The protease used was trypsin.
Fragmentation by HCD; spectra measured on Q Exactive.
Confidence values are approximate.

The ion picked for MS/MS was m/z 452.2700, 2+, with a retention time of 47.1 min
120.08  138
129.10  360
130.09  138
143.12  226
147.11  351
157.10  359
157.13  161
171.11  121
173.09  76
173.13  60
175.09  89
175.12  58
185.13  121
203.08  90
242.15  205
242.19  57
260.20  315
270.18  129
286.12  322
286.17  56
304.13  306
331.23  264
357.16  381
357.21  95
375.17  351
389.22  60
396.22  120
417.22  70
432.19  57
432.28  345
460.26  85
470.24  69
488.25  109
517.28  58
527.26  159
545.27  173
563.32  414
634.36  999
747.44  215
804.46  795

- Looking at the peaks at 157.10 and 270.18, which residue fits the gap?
  Observed 113.08, residue mass 113.08, matched to leucine or isoleucine (L/I).

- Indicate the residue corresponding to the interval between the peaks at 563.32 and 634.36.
  The gap amounts to 71.04; the matching residue is alanine (A) at residue mass 71.04.

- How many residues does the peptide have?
  Residue count: 9.

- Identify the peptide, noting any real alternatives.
  VGIAMTAIK [0.99]

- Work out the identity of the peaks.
  634.36 is y_6; 804.46 is y_8; 563.32 is y_5; 129.10 is a_2; 157.10 is b_2; 147.11 is y_1; 375.17 is internal-AMTA; 432.28 is y_4; 286.12 is internal-AMT-H2O; 260.20 is y_2; 304.13 is internal-AMT; 331.23 is y_3; 143.12 is internal-GI-CO; 747.44 is y_7; 242.15 is internal-GIA; 157.13 is internal-IA-CO; 130.09 is y_1-NH3; 270.18 is b_3; 171.11 is internal-GI; 185.13 is internal-IA; 203.08 is internal-AM; 175.09 is internal-AM-CO; 173.09 is internal-TA; 417.22 is internal-IAMT; 242.19 is a_3

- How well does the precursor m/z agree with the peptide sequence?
  Using the theoretical m/z of 452.2702, one obtains an error of -0.5 ppm.